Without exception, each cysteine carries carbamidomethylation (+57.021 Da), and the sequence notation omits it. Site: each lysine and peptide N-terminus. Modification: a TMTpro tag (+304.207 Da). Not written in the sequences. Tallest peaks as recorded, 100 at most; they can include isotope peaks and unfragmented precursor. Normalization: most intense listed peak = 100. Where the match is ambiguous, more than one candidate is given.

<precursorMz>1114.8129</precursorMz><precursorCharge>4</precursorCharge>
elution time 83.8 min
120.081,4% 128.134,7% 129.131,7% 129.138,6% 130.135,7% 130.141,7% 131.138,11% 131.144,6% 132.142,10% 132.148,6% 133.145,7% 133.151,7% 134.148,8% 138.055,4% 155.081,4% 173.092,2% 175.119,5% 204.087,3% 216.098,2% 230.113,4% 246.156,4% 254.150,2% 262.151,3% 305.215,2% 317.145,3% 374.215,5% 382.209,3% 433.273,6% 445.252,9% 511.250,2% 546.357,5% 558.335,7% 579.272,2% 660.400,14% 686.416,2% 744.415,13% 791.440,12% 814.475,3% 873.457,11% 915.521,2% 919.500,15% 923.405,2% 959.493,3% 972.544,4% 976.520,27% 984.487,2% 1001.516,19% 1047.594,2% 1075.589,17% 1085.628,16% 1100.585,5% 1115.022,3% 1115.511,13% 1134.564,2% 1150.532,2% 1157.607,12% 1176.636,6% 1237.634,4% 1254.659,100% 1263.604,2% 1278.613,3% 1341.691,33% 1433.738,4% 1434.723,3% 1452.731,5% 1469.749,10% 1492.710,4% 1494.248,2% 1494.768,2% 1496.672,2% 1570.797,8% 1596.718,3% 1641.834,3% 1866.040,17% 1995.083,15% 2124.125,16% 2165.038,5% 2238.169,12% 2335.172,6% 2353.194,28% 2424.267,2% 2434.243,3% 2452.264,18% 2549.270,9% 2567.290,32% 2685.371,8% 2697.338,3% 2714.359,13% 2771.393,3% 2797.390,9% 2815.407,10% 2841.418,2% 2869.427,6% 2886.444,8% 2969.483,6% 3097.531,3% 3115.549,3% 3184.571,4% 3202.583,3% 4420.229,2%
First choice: QLNMQGVTQEKEENDVDFTATQSPGVQEWLAQAR
Chance of being right: 99%
Modified residues: only the fixed ones
Monoisotopic mass: 4455.2262 Da
Share of listed intensity explained: 88%
Cleavages seen: 32 of 33
Labelled peaks: 120.081 -> imm(F), 128.134 -> reporter, 129.131 -> reporter, 129.138 -> reporter, 130.135 -> reporter, 130.141 -> reporter, 131.138 -> reporter, 131.144 -> reporter, 132.142 -> reporter, 132.148 -> reporter, 133.145 -> reporter, 133.151 -> reporter, 134.148 -> reporter, 155.081 -> int. PG, 173.092 -> int. TA, 175.119 -> y(1), 216.098 -> int. QS, 230.113 -> int. TQ, 246.156 -> y(2), 254.150 -> int. PGV, 305.215 -> whole tag, 317.145 -> int. TQS, 374.215 -> y(3), 382.209 -> int. PGVQ, 433.273 -> b(1), 445.252 -> y(4), 511.250 -> int. PGVQE, 546.357 -> b(2), 558.335 -> y(5), 660.400 -> b(3), 744.415 -> y(6), 791.440 -> b(4), 873.457 -> y(7), 919.500 -> b(5), 959.493 -> b(6)-NH3, 976.520 -> b(6), 984.487 -> y(8)-NH3, 1001.516 -> y(8), 1047.594 -> a(7), 1075.589 -> b(7), 1100.585 -> y(9), 1157.607 -> y(10), 1176.636 -> b(8), 1237.634 -> y(11)-NH3, 1254.659 -> y(11), 1341.691 -> y(12), 1433.738 -> b(10), 1434.723 -> b(20)-H2O(2+), 1452.731 -> y(13)-NH3, 1469.749 -> y(13), 1494.248 -> b(21)(2+), 1570.797 -> y(14), 1641.834 -> y(15), 1866.040 -> b(11), 1995.083 -> b(12), 2124.125 -> b(13), 2238.169 -> b(14), 2335.172 -> b(15)-H2O, 2353.194 -> b(15), 2424.267 -> a(16), 2434.243 -> b(16)-H2O, 2452.264 -> b(16), 2549.270 -> b(17)-H2O, 2567.290 -> b(17), 2697.338 -> b(18)-NH3, 2714.359 -> b(18), 2797.390 -> b(19)-H2O, 2815.407 -> b(19), 2869.427 -> b(20)-NH3, 2886.444 -> b(20), 2969.483 -> b(21)-H2O, 3097.531 -> b(22)-H2O, 3115.549 -> b(22), 3184.571 -> b(23)-H2O, 3202.583 -> b(23)

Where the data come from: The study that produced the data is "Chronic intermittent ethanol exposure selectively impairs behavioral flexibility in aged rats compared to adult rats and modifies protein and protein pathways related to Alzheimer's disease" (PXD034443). Sampled organism(s): Rattus norvegicus. Sample conditions: material: hippocampus; time: aged (70 weeks old at start); tmt mix: ethanol gavage and water gavage rats; fraction: 22. The peptides come from proteins digested with trypsin. The instrument used was Q Exactive HF.